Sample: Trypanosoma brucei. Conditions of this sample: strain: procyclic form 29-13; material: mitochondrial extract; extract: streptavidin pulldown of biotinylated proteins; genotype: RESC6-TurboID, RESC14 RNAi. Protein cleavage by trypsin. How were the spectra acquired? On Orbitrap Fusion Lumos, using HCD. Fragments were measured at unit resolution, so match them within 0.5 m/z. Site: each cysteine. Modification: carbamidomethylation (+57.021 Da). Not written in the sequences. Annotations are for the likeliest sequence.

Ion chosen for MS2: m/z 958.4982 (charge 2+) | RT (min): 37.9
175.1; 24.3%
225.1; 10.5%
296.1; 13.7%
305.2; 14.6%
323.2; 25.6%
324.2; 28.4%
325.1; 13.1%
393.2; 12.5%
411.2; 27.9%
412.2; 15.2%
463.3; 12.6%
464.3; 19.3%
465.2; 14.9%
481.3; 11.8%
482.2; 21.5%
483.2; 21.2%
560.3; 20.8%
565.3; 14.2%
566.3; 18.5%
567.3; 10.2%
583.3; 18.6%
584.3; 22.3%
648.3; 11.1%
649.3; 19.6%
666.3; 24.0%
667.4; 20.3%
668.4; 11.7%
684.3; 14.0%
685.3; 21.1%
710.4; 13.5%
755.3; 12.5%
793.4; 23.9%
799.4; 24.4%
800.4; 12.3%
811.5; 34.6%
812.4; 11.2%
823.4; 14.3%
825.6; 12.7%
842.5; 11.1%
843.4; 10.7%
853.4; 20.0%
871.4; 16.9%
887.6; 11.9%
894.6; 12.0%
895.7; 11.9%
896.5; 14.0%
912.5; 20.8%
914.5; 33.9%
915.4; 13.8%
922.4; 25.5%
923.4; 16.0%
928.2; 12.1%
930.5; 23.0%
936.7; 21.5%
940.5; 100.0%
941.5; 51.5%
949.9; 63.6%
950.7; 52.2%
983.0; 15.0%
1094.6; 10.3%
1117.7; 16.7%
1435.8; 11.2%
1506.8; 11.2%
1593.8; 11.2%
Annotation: y_1 +R = 175.1; y_6 = 648.3; y_10 = 1117.7; b_6 = 583.3; b_7 +T = 684.3; b_8 +D = 799.4; y_5-17 = 560.3; b_6-18 = 565.3; b_6-17 = 566.3; b_7-18 = 666.3; parent-18^2+ = 949.9; b_8 M+1 = 800.4
Best match: RSGPQGTDEVLQATTISR
ID confidence: fairly confident, 90%
Modifications: none; Molecular formula: C78H134N26O30; Precursor mass error: +3.1 ppm; Explained intensity: 20%; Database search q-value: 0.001; From protein: Enoyl-CoA hydratase/isomerase domain-containing protein (Tb11.01.1910, Q383R4); Residues: 706-723; Species: Trypanosoma brucei